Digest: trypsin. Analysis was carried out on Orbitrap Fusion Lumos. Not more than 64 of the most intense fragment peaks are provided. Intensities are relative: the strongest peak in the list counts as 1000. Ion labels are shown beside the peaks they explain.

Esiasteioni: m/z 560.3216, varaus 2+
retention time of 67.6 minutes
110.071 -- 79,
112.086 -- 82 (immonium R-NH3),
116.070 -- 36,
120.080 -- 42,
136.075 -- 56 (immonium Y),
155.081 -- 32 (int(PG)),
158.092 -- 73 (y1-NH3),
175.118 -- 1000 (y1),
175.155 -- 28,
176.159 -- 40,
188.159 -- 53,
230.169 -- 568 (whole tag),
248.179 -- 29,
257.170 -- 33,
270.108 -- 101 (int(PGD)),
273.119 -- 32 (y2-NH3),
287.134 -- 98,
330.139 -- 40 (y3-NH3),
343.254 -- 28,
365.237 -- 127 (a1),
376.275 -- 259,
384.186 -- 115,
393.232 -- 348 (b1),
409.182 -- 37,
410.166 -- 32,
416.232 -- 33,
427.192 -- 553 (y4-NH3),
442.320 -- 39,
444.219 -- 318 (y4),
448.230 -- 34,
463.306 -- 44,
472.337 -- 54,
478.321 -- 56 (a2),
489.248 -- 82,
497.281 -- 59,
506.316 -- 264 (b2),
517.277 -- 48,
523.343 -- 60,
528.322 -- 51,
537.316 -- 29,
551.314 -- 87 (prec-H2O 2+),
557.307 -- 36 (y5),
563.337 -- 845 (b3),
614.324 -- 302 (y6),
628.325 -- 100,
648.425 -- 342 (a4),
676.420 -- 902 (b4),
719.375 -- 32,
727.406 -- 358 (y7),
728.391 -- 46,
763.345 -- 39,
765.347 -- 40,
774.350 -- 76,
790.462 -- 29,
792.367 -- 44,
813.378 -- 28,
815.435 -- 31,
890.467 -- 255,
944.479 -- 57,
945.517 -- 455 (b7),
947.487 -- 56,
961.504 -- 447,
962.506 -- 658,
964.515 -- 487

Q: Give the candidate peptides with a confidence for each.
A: (tmt)-YLGIPGDR (0.99)

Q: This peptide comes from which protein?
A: Thioredoxin reductase 1, cytoplasmic (TXNRD1, A0ABI7XWG7), residues 332 to 339.